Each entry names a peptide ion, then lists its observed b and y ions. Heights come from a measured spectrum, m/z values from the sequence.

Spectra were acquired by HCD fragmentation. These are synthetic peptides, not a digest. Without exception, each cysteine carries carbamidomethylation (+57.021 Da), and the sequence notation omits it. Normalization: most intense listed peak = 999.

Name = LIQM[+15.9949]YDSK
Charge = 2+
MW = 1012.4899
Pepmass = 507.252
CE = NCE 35
      Mass  intensity        Ion
================================
  147.1128        543        y1+
  227.1754        410        b2+
  234.1448        999        y2+
  349.1718        298        y3+
  355.2340        122        b3+
  450.7102        144       y7++
  512.2351        486        y4+
  659.2705        388        y5+
  787.3291        960        y6+
  900.4131        269        y7+
END

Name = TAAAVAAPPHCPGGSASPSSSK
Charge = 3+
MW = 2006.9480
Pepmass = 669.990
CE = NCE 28
      Mass  intensity        Ion
================================
  147.1128          6        y1+
  173.0921        121        b2+
  234.1448          8        y2+
  244.1292        172        b3+
  315.1663        190        b4+
  321.1768          6        y3+
  332.1690          4       y7++
  408.2089          3        y4+
  414.2347         87        b5+
  481.2329         10      y11++
  485.2718         48        b6+
  505.2617         32        y5+
  556.3090         34        b7+
  561.2482         12      y12++
  592.2937         14        y6+
  629.7776         43      y13++
  663.3308         15        y7+
  678.3041         38      y14++
  726.8304        999      y15++
  750.3629         23        y8+
  752.3541          3      b17++
  762.3490        241      y16++
  797.8676        328      y17++
  807.3843         14        y9+
  847.4017        213      y18++
  864.4058          7       y10+
  882.9203        108      y19++
  918.4389        102      y20++
  961.4585         73       y11+
 1121.4891         19       y12+
 1258.5481          8       y13+
 1355.6008         26       y14+
 1452.6536         14       y15+
END

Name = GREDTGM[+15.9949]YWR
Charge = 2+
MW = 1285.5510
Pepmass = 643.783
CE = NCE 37
      Mass  intensity        Ion
================================
  175.1190        999        y1+
  214.1299        227        b2+
  343.1725        159        b3+
  361.1983        268        y2+
  458.1994        943        b4+
  524.2616        220        y3+
  559.2471         39        b5+
  616.2686        152        b6+
  671.2970        128        y4+
  728.3185         56        y5+
  763.3040        140        b7+
  829.3661        153        y6+
  926.3672        125        b8+
  944.3931         37        y7+
END

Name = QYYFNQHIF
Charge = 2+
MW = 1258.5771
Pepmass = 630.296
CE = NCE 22
      Mass  intensity        Ion
================================
  166.0863        680        y1+
  279.1703        340        y2+
  292.1292        455        b2+
  403.2032        240       y6++
  416.2292        279        y3+
  455.1925        322        b3+
  484.7349        543       y7++
  491.2143        228       b7++
  547.7563        391       b8++
  658.3307        821        y5+
  805.3992        999        y6+
  968.4625        936        y7+
END

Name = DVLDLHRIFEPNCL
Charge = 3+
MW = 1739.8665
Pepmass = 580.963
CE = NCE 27
      Mass  intensity        Ion
================================
  132.1019        490        y1+
  215.1026        301        b2+
  292.1326        283        y2+
  328.1867         49        b3+
  425.2325         30       b7++
  443.2137         51        b4+
  481.7745         49       b8++
  503.2282         67        y4+
  555.3087         63       b9++
  619.8300        580      b10++
  668.3564        169      b11++
  693.3566         28        b6+
  725.3779        999      b12++
  763.8928        114      y12++
  805.3932        391      b13++
  962.5418         45        b8+
 1109.6102         34        b9+
 1238.6528         87       b10+
END

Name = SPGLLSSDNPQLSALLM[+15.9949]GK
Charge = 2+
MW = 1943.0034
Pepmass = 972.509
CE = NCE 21
      Mass  intensity        Ion
================================
  204.1343        324        y2+
  351.1697        339        y3+
  355.1976        204        b4+
  464.2537        190        y4+
  468.2816        719        b5+
  735.4069        576        y7+
  757.3727        332        b8+
  871.4156        457        b9+
  880.4666        281      y17++
 1073.6023        931       y10+
 1187.6453        269       y11+
 1209.6110        343       b12+
 1389.7042        402       y13+
 1476.7363        999       y14+
 1589.8203        352       y15+
 1593.8483        224       b16+
END

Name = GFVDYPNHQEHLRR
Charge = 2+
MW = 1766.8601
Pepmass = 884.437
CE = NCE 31
      Mass  intensity        Ion
================================
  175.1190        125        y1+
  205.0972         42        b2+
  304.1656         11        b3+
  419.1925         35        b4+
  488.2652         22       y7++
  581.3630         60        y4+
  582.2559          9        b5+
  593.8130        112       y9++
  675.3447        999      y10++
  710.4056         16        y5+
  732.8582         21      y11++
  782.3924         20      y12++
  797.3815         13      b13++
  838.4642         10        y6+
  930.4105         11        b8+
  975.5231          9        y7+
 1058.4690         10        b9+
 1186.6188         23        y9+
 1187.5116         27       b10+
 1593.7557         44       b13+
END

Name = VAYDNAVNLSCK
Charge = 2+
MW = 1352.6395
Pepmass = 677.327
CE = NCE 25
      Mass  intensity        Ion
================================
  147.1128        209        y1+
  171.1128        630        b2+
  307.1435        220        y2+
  334.1761        251        b3+
  394.1755        610        y3+
  449.2031        191        b4+
  507.2596        241        y4+
  563.2460        140        b5+
  592.2742        826      y10++
  621.3025        966        y5+
  627.7928        141      y11++
  634.2831        226        b6+
  720.3709        999        y6+
  791.4080        520        y7+
  905.4509        588        y8+
 1020.4778        869        y9+
 1183.5413        909       y10+
 1254.5784        213       y11+
END

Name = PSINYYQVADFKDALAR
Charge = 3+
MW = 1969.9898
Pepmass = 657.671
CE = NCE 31
      Mass  intensity        Ion
================================
  175.1190        141        y1+
  185.0921        523        b2+
  246.1561         68        y2+
  298.1761         85        b3+
  337.2032         67       y6++
  359.2401         46        y3+
  410.7374        324       y7++
  412.2191        177        b4+
  430.2773        327        y4+
  468.2509         77       y8++
  503.7694        169       y9++
  545.3042        529        y5+
  553.3036        164      y10++
  575.2824        257        b5+
  617.3329        166      y11++
  673.3992        266        y6+
  698.8646        532      y12++
  738.3457        112        b6+
  771.3672         19      b13++
  780.3963        374      y13++
  820.4676        383        y7+
  837.4177        620      y14++
  866.4043        135        b7+
  893.9598        293      y15++
  935.4945        625        y8+
  937.4758        460      y16++
  965.4727         61        b8+
 1006.5316        999        y9+
 1105.6000        550       y10+
 1151.5367         78       b10+
 1233.6586        297       y11+
 1396.7219        160       y12+
END

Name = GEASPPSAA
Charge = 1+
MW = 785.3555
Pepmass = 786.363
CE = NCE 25
      Mass  intensity        Ion
================================
  187.0713          2        b2+
  258.1085          4        b3+
  345.1405         10        b4+
  345.1768         20        y4+
  442.2296        999        y5+
  529.2617         93        y6+
  539.2460         18        b6+
  600.2988         17        y7+
  626.2780         42        b7+
  697.3151        148        b8+
END